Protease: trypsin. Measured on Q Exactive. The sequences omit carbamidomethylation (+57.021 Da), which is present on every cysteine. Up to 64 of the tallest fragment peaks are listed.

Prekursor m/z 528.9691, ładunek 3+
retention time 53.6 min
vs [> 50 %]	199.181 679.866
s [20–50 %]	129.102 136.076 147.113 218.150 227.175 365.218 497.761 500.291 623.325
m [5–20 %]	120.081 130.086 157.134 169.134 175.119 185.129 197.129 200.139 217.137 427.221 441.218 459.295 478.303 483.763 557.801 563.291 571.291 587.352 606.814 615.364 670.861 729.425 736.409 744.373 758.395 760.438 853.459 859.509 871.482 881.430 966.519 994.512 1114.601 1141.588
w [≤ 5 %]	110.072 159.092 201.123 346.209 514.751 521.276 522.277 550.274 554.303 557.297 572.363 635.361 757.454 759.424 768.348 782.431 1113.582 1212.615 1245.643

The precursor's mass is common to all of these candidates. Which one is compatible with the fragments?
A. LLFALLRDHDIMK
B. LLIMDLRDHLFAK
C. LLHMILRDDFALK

Answer: B, LLIMDLRDHLFAK.

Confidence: confident
Assignments:
147.113 y1
218.150 y2
365.218 y3
478.303 y4
615.364 y5
500.291 y8++
1114.601 y9
557.801 y9++
1245.643 y10
623.325 y10++
679.866 y11++
736.409 y12++
227.175 b2
554.303 b9++
129.102 y1-H2O
130.086 y1-NH3
200.139 y2-H2O
201.123 y2-NH3
670.861 y11-H2O++
199.181 a2
522.277 LRDH internal
110.072 immonium H
120.081 immonium F